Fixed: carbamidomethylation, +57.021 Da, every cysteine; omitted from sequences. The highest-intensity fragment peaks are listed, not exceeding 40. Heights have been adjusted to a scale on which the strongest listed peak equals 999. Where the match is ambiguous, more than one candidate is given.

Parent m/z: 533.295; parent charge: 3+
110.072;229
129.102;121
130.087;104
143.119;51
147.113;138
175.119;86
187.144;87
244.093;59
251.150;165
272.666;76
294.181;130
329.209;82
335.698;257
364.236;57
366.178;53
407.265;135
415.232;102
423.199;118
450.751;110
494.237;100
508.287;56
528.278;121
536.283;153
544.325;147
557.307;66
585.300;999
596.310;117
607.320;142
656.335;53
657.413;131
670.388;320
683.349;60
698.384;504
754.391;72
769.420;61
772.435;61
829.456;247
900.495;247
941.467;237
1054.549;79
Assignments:
y1 +K 147.113
y2 +F 294.181
y3 +L 407.265
y4 +H 544.325
y4++ 272.666
y5 +I 657.413
y5++ 329.209
y6 +D 772.435
y7 +G 829.456
y7++ 415.232
y8 +A 900.495
y8++ 450.751
b4 528.278
b5 +G 585.300
b6 +I 698.384
b7 +A 769.420
b9 +GD 941.467
b10 +I 1054.549
b11++ +H 596.310
y1-H2O 129.102
y1-NH3 130.087
y12-NH3++ 656.335
a5 557.307
a6 670.388
int(AGD) 244.093
int(IH) 251.150
int(IHL) 364.236
int(DIH) 366.178
int(GDIH) 423.199
imm H 110.072
Proposed sequence: LREEGIAGDIHLFK
Posterior probability: 99%
PTMs: none | Chemical formula: C72H116N20O21 | Backbone bonds with an ion: 10 of 13 | Source protein: Pup--protein ligase (pafA, Q0RLT2) | Residues: 97-110 | Observed mass: 1596.863 Da | Stretches of unproven order: L1-E4

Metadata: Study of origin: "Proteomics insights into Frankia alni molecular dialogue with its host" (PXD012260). The sample material stems from Frankia alni ACN14a. Sample details: strain: ACN14a. Peptides were produced with trypsin as the protease. Instrument used: Q Exactive.